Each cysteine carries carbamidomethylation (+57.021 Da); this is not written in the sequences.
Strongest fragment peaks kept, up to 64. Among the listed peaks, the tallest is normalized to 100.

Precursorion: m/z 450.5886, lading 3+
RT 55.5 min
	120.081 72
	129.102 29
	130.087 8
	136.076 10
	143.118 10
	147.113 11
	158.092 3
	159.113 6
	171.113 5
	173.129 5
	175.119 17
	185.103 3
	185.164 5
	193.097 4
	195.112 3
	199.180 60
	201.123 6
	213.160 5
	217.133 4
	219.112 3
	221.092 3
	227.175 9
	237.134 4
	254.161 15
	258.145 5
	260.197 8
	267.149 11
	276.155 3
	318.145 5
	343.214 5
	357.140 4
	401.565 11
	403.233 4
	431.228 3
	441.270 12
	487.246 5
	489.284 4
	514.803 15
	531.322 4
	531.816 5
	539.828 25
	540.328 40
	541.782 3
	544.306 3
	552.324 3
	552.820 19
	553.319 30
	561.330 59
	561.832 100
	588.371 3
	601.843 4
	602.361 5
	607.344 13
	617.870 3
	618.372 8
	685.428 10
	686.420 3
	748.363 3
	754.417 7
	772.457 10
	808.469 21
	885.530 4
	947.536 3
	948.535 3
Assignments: 147.113 y1 | 260.197 y2 | 588.371 y5 | 685.428 y6 | 343.214 y6^2+ | 772.457 y7 | 553.319 y10^2+ | 601.843 y11^2+ | 401.565 y11^3+ | 129.102 y1-18 | 130.087 y1-17 | 544.306 y10-18^2+ | 217.133 a2 | 318.145 internal-PGY | 431.228 internal-PGYL | 120.081 immonium F | 136.076 immonium Y
First choice: FPGYLSPAKELK (likely, 65%) / FPGYLSPAKEIK (unlikely, 30%)
The sequence fits with Ile and with Leu.
Neutral mass: 1348.744 Da

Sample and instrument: Digestion enzyme: trypsin. Fragment ions were generated by HCD.